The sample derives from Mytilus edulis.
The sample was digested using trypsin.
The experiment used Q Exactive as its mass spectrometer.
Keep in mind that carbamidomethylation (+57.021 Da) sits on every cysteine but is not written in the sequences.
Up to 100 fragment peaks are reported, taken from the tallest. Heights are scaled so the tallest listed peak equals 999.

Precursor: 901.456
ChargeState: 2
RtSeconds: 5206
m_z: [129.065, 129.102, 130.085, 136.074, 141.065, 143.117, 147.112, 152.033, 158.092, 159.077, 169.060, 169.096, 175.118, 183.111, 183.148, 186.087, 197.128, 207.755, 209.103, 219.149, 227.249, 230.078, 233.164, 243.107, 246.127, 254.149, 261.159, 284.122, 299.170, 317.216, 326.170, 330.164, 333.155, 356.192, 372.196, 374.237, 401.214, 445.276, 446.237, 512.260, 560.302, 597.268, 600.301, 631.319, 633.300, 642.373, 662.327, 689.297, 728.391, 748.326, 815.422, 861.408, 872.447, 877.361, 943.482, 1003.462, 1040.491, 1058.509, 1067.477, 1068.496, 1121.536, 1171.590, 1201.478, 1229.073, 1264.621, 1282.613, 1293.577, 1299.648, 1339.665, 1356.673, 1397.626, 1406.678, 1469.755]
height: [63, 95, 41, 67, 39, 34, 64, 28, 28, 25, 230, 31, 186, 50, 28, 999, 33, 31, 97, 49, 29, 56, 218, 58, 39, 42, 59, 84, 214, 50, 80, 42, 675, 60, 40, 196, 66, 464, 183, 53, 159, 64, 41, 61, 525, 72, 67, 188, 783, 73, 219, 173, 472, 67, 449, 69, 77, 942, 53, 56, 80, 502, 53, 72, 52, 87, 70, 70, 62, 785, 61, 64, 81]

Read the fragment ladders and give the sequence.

Neutral precursor mass: 1800.897 Da, from m/z 901.456 at charge 2+.

y ladder as read from the C-terminus, with water plus a proton (19.018) as the base:
y1 147.112: +128.094 = K
y3 317.216: +170.104 = a gap consistent with A + V, or G + L/I
y4 374.237: +57.021 = G
y5 445.276: +71.039 = A
y6 560.302: +115.026 = D
y8 728.391: +168.089 = a gap consistent with A + P
y9 815.422: +87.031 = S
y10 872.447: +57.025 = G
y11 943.482: +71.035 = A
y12 1058.509: +115.027 = D
y14 1299.648: +241.139 = a gap consistent with L/I + Q
y15 1356.673: +57.025 = G
y16 1469.755: +113.082 = L/I
Spacing between the final y ion and MH+: 332.15 = a stretch of undetermined residues

b series (read from the N-terminus; start 1.007, a proton):
b2 186.087: +185.080 = a gap consistent with A + N, or G + Q
b3 333.155: +147.068 = F
b4 446.237: +113.082 = L/I
b6 631.319: +185.082 = a gap consistent with A + N, or G + Q

Across the two ladders, b 631.319 to the complement of y 1299.648: 128.05 = Q
Across the two ladders, b 631.319 to the complement of y 1058.509: 113.08 = L/I

So far the sequence reads [gap 185.080]FLGQLDAGS[gap 168.089]DAG[gap 170.104]K, with masses in place of the unread parts. Read L as L or I.

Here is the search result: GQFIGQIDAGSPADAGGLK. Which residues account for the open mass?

GQ accounts for the 185.080 gap (calc. 185.080).
PA accounts for the 168.089 gap (calc. 168.090).
GL accounts for the 170.104 gap (calc. 170.106).
The peptide's calculated mass is 1800.901 Da.

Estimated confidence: firm, 99%
Matched peaks: 186.087 b2; 1058.509 y12; 1356.673 y15; 728.391 y8; 333.155 b3; 872.447 y10; 445.276 y5; 943.482 y11; 169.060 b2-NH3; 815.422 y9; 233.164 internal FI-CO; 299.170 internal IGQ; 374.237 y4; 446.237 b4; 560.302 y6; 129.102 y1-H2O; 1282.613 y14-NH3; 284.122 internal PAD; 1469.755 y16; 1040.491 y12-H2O; 1299.648 y14; 147.112 y1; 129.065 internal AG; 631.319 b6; 261.159 internal FI; 317.216 y3; 130.085 y1-NH3; 169.096 internal PA; 158.092 a2